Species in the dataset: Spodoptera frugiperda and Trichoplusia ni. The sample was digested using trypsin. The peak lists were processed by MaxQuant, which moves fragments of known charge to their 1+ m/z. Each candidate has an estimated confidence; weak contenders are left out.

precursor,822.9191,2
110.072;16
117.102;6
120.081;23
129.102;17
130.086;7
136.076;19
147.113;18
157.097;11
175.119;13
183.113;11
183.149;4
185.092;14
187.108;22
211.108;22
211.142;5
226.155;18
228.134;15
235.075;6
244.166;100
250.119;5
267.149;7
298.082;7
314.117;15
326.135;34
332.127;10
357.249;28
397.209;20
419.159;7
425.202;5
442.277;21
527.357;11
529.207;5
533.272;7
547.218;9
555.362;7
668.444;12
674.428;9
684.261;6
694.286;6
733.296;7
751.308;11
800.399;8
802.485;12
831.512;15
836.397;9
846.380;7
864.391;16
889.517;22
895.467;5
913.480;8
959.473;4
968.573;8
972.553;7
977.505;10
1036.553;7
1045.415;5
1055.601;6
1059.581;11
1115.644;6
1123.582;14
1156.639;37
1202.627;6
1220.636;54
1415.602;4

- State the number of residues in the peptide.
  Length: 16 residues.

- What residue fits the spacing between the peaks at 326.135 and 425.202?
  Measured gap 99.067 versus residue mass 99.068: a match to valine (V).

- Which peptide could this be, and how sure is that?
  (pyro)-QVDVPSM(ox)SGAFGILPK [99%]

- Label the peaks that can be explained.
  y2 = 244.166 | y12 = 1220.636 | y12-CH4SO = 1156.639 | b3 = 326.135 | y3 = 357.249 | imm F = 120.081 | y9 = 889.517 | b2 = 211.108 | a4 = 397.209 | y2-H2O = 226.155 | y1 = 147.113 | y1-H2O = 129.102 | int. PSM(ox)-H2O = 314.117 | int. PS = 185.092 | y11 = 1123.582 | y8 = 802.485 | int. PS-CO = 157.097 | y11-CH4SO = 1059.581 | a2 = 183.113 | y5 = 527.357 | int. PSM(ox) = 332.127 | y6 = 674.428 | int. PSM(ox)SGA = 547.218 | y10-CH4SO = 972.553 | y1-NH3 = 130.086 | y10 = 1036.553 | int. PSM(ox)S = 419.159 | int. SM(ox) = 235.075 | y12-H2O = 1202.627 | b4 = 425.202 | int. LP = 211.142 | int. LP-CO = 183.149

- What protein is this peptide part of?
  F-ATPase delta subunit (LOC118265206, A0A2H1VA11, Spodoptera frugiperda), residues 49 to 64.